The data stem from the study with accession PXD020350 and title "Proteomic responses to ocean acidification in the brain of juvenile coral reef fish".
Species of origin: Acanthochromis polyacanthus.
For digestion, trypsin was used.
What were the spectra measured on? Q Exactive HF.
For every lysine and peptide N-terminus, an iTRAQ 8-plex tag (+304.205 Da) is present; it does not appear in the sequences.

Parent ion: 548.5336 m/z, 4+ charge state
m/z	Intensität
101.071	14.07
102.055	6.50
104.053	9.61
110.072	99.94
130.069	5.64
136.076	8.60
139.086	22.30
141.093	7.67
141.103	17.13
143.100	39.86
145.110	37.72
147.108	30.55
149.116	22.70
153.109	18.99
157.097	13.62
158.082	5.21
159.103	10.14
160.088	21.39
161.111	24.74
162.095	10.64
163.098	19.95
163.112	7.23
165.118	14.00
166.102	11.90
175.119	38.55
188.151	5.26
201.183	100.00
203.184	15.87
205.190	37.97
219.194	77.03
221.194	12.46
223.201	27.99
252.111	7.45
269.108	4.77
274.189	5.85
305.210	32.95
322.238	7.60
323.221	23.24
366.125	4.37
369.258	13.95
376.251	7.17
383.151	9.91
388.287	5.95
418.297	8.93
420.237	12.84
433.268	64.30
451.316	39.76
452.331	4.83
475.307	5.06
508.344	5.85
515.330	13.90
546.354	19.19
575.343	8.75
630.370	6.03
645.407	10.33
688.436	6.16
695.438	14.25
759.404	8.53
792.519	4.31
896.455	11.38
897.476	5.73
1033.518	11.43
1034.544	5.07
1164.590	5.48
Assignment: QLVMNHMHHEDQLVR
Probability: 99%
Not ruled out: none
Elemental formula: C86[13C]7H151N30[15N]O26S2
Monoisotopic mass: 2190.1093 Da
Mass error: -1.8 ppm
Bonds covered: 8 of 14
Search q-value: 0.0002
Order taken from the database: V3-M7, E10-D11, Q12-L13
Identified fragments: 101.071 (imm Q), 102.055 (imm E), 104.053 (imm M), 110.072 (imm H), 175.119 (y1), 274.189 (y2), 305.210 (cleaved tag), 369.258 (y3-H2O), 383.151 (int MNH), 433.268 (b1), 515.330 (y4), 546.354 (b2), 759.404 (y6), 896.455 (y7), 1033.518 (y8)